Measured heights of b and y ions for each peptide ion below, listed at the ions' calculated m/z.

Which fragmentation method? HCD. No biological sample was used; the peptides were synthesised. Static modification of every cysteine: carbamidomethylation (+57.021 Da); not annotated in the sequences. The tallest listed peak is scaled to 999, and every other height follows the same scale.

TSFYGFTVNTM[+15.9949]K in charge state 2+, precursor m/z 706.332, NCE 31
147.113 49 y1
189.087 287 b2
294.148 122 y2
336.155 238 b3
395.196 176 y3
428.715 16 y7++
499.219 24 b4
509.239 320 y4
538.758 40 y9++
556.240 22 b5
608.307 174 y5
703.309 22 b6
709.355 402 y6
804.356 16 b7
856.423 234 y7
913.445 999 y8
1076.508 520 y9
1223.577 116 y10

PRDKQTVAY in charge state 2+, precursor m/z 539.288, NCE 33
182.081 999 y1
253.118 812 y2
254.161 147 b2
313.174 153 b5++
352.187 110 y3
355.198 130 y6++
363.698 623 b6++
369.188 161 b3
413.233 962 b7++
448.751 496 b8++
497.283 213 b4
625.342 522 b5
709.388 140 y6
726.389 360 b6
825.458 510 b7
896.495 224 b8

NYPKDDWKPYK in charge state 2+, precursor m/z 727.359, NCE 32
147.113 184 y1
278.114 148 b2
310.176 97 y2
367.161 63 b6++
375.166 58 b3
407.229 743 y3
540.280 110 y8++
588.806 999 y9++
670.338 81 y10++
721.403 228 y5
836.430 103 y6
951.457 288 y7
1047.489 85 b8
1079.552 90 y8
1176.605 538 y9

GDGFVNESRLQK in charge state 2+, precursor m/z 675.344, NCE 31
147.113 125 y1
173.056 64 b2
230.077 180 b3
275.171 47 y2
377.146 255 b4
388.255 38 y3
437.741 74 y7++
476.214 63 b5
481.720 16 b9++
487.275 205 y8++
538.262 9 b10++
544.357 54 y4
560.809 93 y9++
589.320 435 y10++
590.257 7 b6
602.291 20 b11++
631.389 306 y5
646.833 41 y11++
719.299 24 b7
760.431 244 y6
874.474 999 y7
962.433 70 b9
973.543 562 y8
1075.517 80 b10
1120.611 30 y9
1177.632 32 y10
1203.575 121 b11

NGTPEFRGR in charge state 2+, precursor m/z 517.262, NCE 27
172.072 233 b2
175.119 176 y1
232.140 116 y2
268.159 321 y4++
273.119 572 b3
381.206 984 y6++
431.730 267 y7++
460.241 307 y8++
499.215 92 b5
535.310 489 y4
761.405 999 y6
802.384 91 b7

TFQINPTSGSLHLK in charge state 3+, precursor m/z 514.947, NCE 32
147.113 170 y1
249.123 301 b2
260.197 119 y2
371.216 28 y7++
377.182 291 b3
397.256 201 y3
470.267 518 y9++
490.266 133 b4
510.340 33 y4
527.288 95 y10++
597.372 29 y5
604.309 151 b5
654.393 301 y6
741.425 999 y7
842.473 223 y8
939.526 492 y9
1053.569 184 y10
1166.653 26 y11

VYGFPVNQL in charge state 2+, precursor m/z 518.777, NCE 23
132.102 999 y1
263.139 635 b2
320.160 560 b3
467.229 431 b4
570.325 979 y5

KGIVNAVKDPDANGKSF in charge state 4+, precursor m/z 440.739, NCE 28
166.086 521 y1
186.124 292 b2
253.118 147 y2
256.663 21 b5++
276.642 42 y5++
292.182 38 b6++
299.208 268 b3
312.161 41 y6++
381.213 55 y3
398.276 330 b4
438.235 492 y4
463.277 524 b9++
511.803 149 b10++
512.319 225 b5
532.290 50 b16+++
539.762 115 y10++
552.278 321 y5
569.317 999 b11++
583.356 221 b6
589.296 82 y11++
604.835 200 b12++
623.315 103 y6
624.815 65 y12++
682.425 136 b7
810.520 28 b8
835.394 55 y8
925.547 56 b9

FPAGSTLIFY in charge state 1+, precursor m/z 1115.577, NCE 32
245.128 207 b2
316.166 153 b3
329.150 192 y2
373.187 212 b4
460.219 251 b5
561.267 397 b6
674.351 999 b7
787.435 628 b8
934.503 86 b9

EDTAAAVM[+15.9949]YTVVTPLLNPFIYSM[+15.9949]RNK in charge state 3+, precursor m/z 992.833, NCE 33
147.113 195 y1
245.077 228 b2
346.124 322 b3
417.162 219 b4
488.199 388 b5
559.236 341 b6
586.300 208 y9++
643.322 170 y10++
651.324 203 y5
804.932 409 y13++
814.388 600 y6
855.456 451 y14++
927.472 222 y7
1074.540 187 y8
1168.519 119 b11
1171.593 999 y9
1285.636 544 y10
1398.720 242 y11
1608.857 541 y13
1709.904 202 y14